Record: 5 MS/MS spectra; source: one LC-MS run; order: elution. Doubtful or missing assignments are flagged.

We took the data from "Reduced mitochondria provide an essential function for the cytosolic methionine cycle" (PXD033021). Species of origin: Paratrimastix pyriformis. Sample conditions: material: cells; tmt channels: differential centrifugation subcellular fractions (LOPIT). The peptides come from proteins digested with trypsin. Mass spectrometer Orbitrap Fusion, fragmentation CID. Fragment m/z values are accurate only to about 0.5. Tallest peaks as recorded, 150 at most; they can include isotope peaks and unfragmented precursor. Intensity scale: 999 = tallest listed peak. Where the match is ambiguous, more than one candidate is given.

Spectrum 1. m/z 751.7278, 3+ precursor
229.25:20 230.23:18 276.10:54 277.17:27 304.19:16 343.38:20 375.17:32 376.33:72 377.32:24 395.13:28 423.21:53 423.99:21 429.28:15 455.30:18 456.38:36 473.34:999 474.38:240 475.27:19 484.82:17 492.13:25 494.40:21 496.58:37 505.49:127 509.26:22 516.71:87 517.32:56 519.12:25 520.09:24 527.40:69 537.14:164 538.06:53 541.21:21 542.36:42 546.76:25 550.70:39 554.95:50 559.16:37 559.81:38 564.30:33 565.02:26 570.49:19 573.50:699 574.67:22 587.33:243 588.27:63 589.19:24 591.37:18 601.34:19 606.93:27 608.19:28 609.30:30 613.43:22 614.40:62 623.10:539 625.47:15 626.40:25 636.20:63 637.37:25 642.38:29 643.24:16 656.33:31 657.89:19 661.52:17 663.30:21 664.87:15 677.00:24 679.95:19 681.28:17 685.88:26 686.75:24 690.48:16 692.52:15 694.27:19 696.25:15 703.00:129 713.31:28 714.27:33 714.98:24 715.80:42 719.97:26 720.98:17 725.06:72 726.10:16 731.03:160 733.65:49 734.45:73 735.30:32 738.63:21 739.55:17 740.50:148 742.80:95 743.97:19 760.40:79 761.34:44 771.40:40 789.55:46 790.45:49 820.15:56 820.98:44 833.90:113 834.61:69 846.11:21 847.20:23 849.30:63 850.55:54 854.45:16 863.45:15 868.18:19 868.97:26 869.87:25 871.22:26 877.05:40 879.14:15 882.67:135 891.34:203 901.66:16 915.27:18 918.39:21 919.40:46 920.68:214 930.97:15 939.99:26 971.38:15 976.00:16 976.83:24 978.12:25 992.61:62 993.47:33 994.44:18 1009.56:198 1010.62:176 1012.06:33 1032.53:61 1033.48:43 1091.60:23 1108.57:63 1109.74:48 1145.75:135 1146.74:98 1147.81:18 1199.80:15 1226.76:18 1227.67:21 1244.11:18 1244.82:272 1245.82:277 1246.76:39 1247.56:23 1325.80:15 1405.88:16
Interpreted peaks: 376.33: y1 +K(tmt), 473.34: y2 +P, 587.33: y3 +N, 734.45: y4 +F, 1009.56: y6 +C(cam)D, 505.49: y6²⁺, 1108.57: y7 +V, 527.40: b3 +(tmt)-LLA, 642.38: b4 +D, 771.40: b5 +E, 918.39: b6 +M(ox), 1032.53: b7 +N, 516.71: b7²⁺, 1145.75: b8 +L, 573.50: b8²⁺, 1244.82: b9 +V, 623.10: b9²⁺, 703.00: b10²⁺ +C(cam), 833.90: b12²⁺ +DF, 891.34: b13²⁺ +N, 377.32: y1 isotope, 474.38: y2 isotope, 588.27: y3 isotope, 643.24: b4 isotope, 735.30: y4 isotope, 1033.48: b7 isotope, 1109.74: y7 isotope, 1146.74: b8 isotope
Hits:
#1 (tmt)-LLADEM(ox)NLVC(cam)DFNPK(tmt) (confidence 99%)
Monoisotopic mass: 2252.1587 Da
Cleavages seen: 12 of 14
Observed mass: 2252.162 Da

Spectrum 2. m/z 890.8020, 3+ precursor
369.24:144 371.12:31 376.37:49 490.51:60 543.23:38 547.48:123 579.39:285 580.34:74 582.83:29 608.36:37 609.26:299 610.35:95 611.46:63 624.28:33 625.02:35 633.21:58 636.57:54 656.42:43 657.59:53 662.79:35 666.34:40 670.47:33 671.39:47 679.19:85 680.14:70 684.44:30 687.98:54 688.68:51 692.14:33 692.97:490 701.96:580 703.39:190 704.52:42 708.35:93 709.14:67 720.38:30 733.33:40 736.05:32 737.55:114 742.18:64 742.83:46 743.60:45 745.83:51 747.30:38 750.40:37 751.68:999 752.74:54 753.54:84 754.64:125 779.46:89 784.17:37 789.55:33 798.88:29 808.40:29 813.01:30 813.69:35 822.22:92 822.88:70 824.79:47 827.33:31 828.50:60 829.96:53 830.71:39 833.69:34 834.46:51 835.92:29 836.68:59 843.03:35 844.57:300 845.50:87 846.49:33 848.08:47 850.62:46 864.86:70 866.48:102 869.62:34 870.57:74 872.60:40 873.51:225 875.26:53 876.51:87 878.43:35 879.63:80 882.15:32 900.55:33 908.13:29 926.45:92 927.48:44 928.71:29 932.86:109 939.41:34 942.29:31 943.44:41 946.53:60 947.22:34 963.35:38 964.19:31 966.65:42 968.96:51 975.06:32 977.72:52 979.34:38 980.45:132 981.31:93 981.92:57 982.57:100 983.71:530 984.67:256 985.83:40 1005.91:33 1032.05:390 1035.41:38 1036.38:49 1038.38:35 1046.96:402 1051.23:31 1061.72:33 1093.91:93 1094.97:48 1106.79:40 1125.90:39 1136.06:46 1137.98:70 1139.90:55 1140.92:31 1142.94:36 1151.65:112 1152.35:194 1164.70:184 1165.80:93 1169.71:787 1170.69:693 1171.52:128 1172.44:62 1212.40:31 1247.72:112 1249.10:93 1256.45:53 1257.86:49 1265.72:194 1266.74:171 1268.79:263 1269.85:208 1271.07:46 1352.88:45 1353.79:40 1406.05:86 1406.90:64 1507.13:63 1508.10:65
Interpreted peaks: 369.24: y3 +PPR, 579.39: y5 +PL, 708.35: y6 +E, 779.46: y7 +A, 926.45: y8 +F, 983.71: y9 +G, 1169.71: y10 +W, 1268.79: y11 +V, 703.39: y12²⁺ +H, 1032.05: y19²⁺, 609.26: b3 +(tmt)-YTN(deam), 666.34: b4 +G, 753.54: b5 +S, 866.48: b6 +I, 980.45: b7 +N, 547.48: b8²⁺ +L, 1164.70: b9 +A, 1265.72: b10 +T, 701.96: b11²⁺ +H, 751.68: b12²⁺ +V, 844.57: b13²⁺ +W, 1046.96: b17²⁺, 1249.10: b21²⁺, 1247.72: b10-H2O, 692.97: b11-H2O²⁺, 1151.65: b19²⁺ or y10-H2O, 580.34: y5 isotope, 610.35: b3 isotope, 927.48: y8 isotope, 981.31: b7 isotope, 984.67: y9 isotope, 1165.80: b9 isotope, 1170.69: y10 isotope, 1266.74: b10 isotope, 1269.85: y11 isotope
Hits:
#1 (tmt)-YTN(deam)GSINLATHVWGFAEPLPPR (confidence 95%)
Monoisotopic mass: 2669.3805 Da
Cleavages seen: 17 of 21
Observed mass: 2669.384 Da

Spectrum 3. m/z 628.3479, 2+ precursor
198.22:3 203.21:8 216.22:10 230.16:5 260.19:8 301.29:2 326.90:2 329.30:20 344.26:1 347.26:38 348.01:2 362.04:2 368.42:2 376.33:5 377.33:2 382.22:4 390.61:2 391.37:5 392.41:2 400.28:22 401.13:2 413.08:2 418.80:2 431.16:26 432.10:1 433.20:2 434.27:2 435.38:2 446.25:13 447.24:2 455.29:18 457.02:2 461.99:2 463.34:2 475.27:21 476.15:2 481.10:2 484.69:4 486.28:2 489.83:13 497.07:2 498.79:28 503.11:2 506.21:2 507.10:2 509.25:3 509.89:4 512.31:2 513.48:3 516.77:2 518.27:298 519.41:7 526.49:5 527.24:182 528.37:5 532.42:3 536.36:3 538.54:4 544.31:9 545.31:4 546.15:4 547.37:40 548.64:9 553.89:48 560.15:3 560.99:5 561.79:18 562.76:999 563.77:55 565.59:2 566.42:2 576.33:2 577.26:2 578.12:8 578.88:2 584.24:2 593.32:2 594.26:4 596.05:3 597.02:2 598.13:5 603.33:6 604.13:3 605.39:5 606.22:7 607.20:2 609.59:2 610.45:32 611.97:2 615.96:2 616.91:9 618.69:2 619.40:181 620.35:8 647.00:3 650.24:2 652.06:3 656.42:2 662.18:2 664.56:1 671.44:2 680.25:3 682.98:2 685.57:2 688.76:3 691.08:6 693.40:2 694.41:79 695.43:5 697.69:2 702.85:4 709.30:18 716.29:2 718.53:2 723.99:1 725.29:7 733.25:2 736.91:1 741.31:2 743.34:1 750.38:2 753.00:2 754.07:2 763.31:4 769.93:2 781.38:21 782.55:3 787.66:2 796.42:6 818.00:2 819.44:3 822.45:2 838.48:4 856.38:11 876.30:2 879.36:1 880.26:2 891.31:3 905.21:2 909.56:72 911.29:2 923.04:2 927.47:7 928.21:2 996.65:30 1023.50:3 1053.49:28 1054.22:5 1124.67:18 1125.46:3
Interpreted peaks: 347.26: y4, 475.27: y5 +Q, 400.28: b2 +(tmt)-VA, 547.37: b3 +F, 694.41: b4 +F, 781.38: b5 +S, 909.56: b6 +Q, 996.65: b7 +S, 1053.49: b8 +G, 619.40: prec-H2O²⁺, 401.13: b2 isotope, 476.15: y5 isotope, 695.43: b4 isotope, 782.55: b5 isotope
Hits:
#1 (tmt)-VAFFSQSGAL (confidence 99%)
Monoisotopic mass: 1254.6811 Da
Cleavages seen: 7 of 9
Observed mass: 1254.681 Da
Cleavage: one end was not made by the enzyme

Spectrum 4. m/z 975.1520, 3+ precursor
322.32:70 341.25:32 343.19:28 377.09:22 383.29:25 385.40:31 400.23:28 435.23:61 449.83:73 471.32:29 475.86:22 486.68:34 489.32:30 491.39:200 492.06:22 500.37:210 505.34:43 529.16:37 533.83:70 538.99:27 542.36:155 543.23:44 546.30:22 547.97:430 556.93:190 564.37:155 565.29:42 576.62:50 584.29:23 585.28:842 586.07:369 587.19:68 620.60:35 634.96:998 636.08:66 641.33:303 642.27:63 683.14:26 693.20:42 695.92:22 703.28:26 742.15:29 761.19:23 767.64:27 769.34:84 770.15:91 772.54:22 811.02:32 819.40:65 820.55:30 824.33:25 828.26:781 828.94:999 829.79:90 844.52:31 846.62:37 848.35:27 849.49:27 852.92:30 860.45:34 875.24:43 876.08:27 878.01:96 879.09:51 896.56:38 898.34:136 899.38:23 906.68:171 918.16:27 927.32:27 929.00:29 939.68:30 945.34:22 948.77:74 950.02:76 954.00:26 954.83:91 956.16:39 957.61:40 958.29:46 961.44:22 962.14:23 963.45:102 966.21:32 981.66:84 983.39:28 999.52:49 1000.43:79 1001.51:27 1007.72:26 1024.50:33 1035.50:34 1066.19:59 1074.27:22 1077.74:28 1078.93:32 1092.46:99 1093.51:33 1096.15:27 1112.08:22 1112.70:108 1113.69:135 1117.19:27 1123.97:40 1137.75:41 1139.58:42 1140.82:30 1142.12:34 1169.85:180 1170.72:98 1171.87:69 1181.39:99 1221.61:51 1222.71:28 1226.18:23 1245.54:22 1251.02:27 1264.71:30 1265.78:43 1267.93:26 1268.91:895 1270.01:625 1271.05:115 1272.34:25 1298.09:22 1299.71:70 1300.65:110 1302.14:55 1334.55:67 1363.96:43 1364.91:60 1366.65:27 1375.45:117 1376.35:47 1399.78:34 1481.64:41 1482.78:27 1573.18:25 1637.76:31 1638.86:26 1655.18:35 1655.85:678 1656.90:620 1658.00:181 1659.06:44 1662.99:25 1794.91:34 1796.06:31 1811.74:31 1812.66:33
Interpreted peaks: 322.32: y2 +FR, 435.23: y3 +L, 564.37: y4 +E, 1024.50: y8, 1139.58: y9 +D, 1299.71: y10 +C(cam), 1655.85: y13 +PC(cam)V, 828.26: y13²⁺, 878.01: y14²⁺ +V, 906.68: y15²⁺ +G, 343.19: b1 +(tmt)-L, 400.23: b2 +G, 471.32: b3 +A, 542.36: b4 +A, 641.33: b5 +V, 769.34: b6 +Q, 999.52: b8 +ET, 500.37: b8²⁺, 1112.70: b9 +L, 556.93: b9²⁺, 1169.85: b10 +G, 1268.91: b11 +V, 634.96: b11²⁺, 1375.45: b23²⁺, 981.66: b8-H2O, 898.34: b7 or y15-NH3²⁺, 543.23: b4 isotope, 565.29: y4 isotope, 642.27: b5 isotope, 1170.72: b10 isotope, 1270.01: b11 isotope, 1656.90: y13 isotope
Hits:
#1 (tmt)-LGAAVQETLGVPC(cam)VC(cam)DETTQ(deam)ELFR (confidence 95%)
Monoisotopic mass: 2922.4306 Da
Cleavages seen: 17 of 23
Observed mass: 2922.434 Da

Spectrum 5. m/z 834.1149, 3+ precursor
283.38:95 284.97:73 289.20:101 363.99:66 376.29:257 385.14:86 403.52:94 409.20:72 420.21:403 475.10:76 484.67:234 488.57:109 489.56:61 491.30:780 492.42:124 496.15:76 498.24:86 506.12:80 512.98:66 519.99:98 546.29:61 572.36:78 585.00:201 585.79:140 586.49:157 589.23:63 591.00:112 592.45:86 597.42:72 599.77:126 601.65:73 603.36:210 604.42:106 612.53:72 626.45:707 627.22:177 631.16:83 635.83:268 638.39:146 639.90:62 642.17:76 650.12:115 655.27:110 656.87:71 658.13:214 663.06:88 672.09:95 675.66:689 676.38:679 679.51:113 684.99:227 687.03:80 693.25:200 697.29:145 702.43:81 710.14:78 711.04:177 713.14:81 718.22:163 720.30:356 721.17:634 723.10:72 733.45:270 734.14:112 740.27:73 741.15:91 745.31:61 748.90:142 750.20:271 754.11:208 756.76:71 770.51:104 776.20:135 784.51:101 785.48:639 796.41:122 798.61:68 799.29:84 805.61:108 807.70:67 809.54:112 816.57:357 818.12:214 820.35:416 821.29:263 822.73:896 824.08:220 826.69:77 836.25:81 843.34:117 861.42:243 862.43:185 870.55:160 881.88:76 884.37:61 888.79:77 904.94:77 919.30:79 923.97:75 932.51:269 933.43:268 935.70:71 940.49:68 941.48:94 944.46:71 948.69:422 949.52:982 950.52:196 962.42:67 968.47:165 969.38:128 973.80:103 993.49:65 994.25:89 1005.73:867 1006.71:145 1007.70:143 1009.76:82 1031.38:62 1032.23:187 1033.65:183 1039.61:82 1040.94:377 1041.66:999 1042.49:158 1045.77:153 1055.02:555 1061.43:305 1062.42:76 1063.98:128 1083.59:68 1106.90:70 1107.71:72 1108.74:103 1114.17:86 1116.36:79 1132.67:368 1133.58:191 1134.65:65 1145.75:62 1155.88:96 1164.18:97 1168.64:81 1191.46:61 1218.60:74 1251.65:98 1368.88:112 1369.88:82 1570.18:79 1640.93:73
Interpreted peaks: 289.20: y2 +NR, 420.21: y3 +M, 491.30: y4 +A, 733.45: y6 +EL, 861.42: y7 +Q, 932.51: y8 +A, 1061.43: y9 +E, 1132.67: y10 +A, 816.57: y15²⁺, 612.53: b4, 1039.61: b8, 1168.64: b9 +E, 1368.88: b11 +TV, 684.99: b11²⁺, 720.30: b12²⁺ +A, 820.35: b14²⁺ +EA, 1005.73: b17²⁺ +QEL, 1040.94: b18²⁺ +A, 626.45: b10-H2O²⁺, 1032.23: b18-H2O²⁺, 492.42: y4 isotope, 1062.42: y9 isotope, 1133.58: y10 isotope, 1369.88: b11 isotope
Hits:
#1 (tmt)-LGLVQ(deam)QVAETVAEAQELAMNR (confidence 65%)
#2 (tmt)-LGLVQQ(deam)VAETVAEAQELAMNR (confidence 30%)
Observed mass: 2499.323 Da